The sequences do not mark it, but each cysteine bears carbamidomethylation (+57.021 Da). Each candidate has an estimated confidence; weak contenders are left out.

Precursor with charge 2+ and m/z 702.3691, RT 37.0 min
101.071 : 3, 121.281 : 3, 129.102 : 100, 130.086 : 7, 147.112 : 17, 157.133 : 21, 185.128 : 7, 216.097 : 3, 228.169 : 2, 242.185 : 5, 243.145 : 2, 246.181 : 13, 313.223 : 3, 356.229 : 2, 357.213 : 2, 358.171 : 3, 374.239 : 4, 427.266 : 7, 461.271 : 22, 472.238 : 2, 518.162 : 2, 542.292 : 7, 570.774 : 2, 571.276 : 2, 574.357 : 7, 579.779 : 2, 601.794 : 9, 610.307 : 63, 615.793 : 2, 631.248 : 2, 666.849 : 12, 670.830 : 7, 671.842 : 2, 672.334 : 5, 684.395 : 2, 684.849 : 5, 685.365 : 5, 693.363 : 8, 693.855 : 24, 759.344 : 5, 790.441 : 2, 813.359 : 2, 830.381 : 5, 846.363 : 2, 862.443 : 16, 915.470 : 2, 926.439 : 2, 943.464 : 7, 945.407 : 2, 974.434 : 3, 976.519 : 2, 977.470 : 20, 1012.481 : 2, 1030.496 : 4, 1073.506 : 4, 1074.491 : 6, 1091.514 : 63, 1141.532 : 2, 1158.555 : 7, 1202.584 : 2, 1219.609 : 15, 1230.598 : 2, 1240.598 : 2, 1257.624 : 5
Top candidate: ALKNDCQISQVK [99%]
Mods: only the fixed ones
Chemical formula: C58H102N18O20S
Calculated mass: 1402.7238 Da
Mass error: -0.1 ppm
Matched intensity: 91%
Cleavages seen: 10 of 11
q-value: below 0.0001
From protein: Radical SAM protein (EAJ06_09255, A0A4Q5HF10)
Protein's organism: Bacteroides intestinalis
Order not fixed by the main ion series: C6-Q7
Peak identities: y1-H2O 129.102; y10 2+ 610.307; y9 1091.514; precursor-NH3 2+ 693.855; y4 461.271; a2 157.133; y8 977.470; y1 147.112; y7 862.443; y10 1219.609; y2 246.181; y11 2+ 666.849; y10-NH3 2+ 601.794; precursor-H2O 2+ 693.363; b8 943.464; y1-NH3 130.086; y5 574.357; b4 427.266; b10 1158.555; b5 542.292; b2 185.128; y9-NH3 1074.491; b7 830.381; b11 1257.624; internal LK 242.185; y9-H2O 1073.506; y3 374.239; b9 1030.496; Imm-Q 101.071; internal SQ 216.097; b3 313.223; internal KND 358.171; y10-NH3 1202.584; b8-NH3 926.439; y3-H2O 356.229; b10-NH3 1141.532; y3-NH3 357.213; b8 2+ 472.238; b11-NH3 1240.598; internal NDCQ 518.162; b10-H2O 2+ 570.774; b10-H2O 2+ isotope 571.276; b10 2+ 579.779; b9-H2O 1012.481; internal KN 243.145; b7-NH3 813.359; a8 915.470; y2-H2O 228.169

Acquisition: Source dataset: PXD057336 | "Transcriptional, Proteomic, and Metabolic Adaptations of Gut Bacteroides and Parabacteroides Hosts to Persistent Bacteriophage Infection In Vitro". Digestion enzyme: trypsin. Instrument and fragmentation method: Orbitrap Exploris 480, HCD.